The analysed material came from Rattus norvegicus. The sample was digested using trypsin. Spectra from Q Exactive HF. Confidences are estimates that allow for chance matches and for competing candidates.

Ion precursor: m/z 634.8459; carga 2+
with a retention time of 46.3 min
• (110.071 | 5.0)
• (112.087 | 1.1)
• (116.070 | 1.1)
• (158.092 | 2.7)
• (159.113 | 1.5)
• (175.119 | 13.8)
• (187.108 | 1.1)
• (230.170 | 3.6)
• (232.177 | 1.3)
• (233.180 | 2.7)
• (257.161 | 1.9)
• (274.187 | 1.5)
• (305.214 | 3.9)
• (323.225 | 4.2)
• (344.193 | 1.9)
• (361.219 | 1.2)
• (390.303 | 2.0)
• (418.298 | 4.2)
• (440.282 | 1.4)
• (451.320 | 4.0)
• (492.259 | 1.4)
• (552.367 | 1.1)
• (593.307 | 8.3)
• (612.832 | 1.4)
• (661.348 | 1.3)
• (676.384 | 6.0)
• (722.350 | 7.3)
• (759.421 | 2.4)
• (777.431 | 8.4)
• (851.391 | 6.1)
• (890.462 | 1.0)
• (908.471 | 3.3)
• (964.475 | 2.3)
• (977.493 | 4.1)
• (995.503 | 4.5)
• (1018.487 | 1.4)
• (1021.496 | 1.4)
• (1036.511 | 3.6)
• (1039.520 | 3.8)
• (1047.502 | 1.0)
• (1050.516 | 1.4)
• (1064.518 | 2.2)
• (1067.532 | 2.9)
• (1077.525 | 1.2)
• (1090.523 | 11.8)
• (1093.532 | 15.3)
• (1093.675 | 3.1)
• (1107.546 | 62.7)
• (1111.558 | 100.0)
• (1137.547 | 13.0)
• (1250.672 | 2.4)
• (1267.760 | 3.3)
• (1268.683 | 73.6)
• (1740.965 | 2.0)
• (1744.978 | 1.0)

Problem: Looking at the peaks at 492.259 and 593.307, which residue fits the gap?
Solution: The spacing comes out at 101.048. That corresponds to threonine (T), residue mass 101.048.

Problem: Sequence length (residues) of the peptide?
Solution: 8 residues.

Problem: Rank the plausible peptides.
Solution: [+304.2071]-IEETMSVR (confident)

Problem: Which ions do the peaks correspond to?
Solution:
175.119: y1
274.187: y2
361.219: y3
492.259: y4
593.307: y5
722.350: y6
851.391: y7
418.298: b1
676.384: b3
777.431: b4
908.471: b5
995.503: b6
158.092: y1-NH3
257.161: y2-NH3
344.193: y3-NH3
759.421: b4-H2O
890.462: b5-H2O
977.493: b6-H2O
390.303: a1
1268.683: precursor
112.087: imm(R-NH3)
305.214: intact tag